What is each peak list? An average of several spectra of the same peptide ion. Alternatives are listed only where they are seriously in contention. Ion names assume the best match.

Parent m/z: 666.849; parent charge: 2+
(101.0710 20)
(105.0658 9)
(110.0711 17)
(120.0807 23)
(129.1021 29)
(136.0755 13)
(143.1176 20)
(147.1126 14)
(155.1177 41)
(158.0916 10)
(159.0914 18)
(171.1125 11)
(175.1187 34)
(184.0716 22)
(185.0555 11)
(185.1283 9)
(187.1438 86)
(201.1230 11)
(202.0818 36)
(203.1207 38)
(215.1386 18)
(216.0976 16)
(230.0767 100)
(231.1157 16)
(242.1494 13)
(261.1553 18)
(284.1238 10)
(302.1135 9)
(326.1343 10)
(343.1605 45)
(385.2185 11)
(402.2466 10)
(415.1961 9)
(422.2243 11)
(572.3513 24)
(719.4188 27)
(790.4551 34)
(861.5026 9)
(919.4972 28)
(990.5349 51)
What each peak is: 175.1187: y1; 402.2466: y3; 572.3513: y5; 719.4188: y6; 790.4551: y7; 919.4972: y8; 990.5349: y9; 230.0767: b2; 343.1605: b3; 158.0916: y1-NH3; 385.2185: y3-NH3; 326.1343: b3-NH3; 202.0818: a2; 143.1176: GI-CO internal; 171.1125: GI internal; 185.1283: IA internal; 120.0807: immonium F
Sequence: NDIAEAFGINLR, probability 0.99
PTMs: none; Chemical formula: C58H93N17O19; Residues the ladder does not order: N1-D2, G8-I9, N10-L11

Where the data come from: The analysed material came from Escherichia coli. These are HCD spectra.